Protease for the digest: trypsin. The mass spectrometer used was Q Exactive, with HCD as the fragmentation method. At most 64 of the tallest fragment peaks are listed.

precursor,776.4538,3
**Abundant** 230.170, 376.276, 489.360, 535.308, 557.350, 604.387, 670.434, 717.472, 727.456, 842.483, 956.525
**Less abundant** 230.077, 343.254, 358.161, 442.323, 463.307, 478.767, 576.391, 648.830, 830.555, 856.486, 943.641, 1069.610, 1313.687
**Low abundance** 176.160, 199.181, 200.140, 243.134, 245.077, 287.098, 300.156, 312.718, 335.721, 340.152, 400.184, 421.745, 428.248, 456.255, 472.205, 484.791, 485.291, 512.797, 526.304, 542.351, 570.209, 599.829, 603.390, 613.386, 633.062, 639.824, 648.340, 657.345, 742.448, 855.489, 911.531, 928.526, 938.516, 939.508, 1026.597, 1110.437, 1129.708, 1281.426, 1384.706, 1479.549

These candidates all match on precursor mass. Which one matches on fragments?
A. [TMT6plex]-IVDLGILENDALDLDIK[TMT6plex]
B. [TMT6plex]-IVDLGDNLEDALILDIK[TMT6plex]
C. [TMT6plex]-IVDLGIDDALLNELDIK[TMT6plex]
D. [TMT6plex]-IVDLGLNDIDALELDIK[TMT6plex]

Candidate B, [TMT6plex]-IVDLGDNLEDALILDIK[TMT6plex]. b and y ions that find a matching peak: 9 for A, 17 for B, 9 for C and 10 for D.

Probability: 99%
Explained peaks: 956.53 b7, 376.28 y1, 489.36 y2, 717.47 y4, 604.39 y3, 557.35 b3, 842.48 b6, 670.43 b4, 727.46 b5, 230.17 cleaved tag, 830.56 y5, 442.32 b2, 343.25 b1, 1313.69 b10, 1069.61 b8, 943.64 y6, 230.08 int DN, 358.16 int LED, 245.08 int ED, 243.13 int LE, 1384.71 b11, 928.53 a7, 472.21 int DNLE, 287.10 int GDN, 300.16 int DAL, 938.52 b7-H2O, 400.18 int LGDN, 340.15 int LED-H2O, 1129.71 y8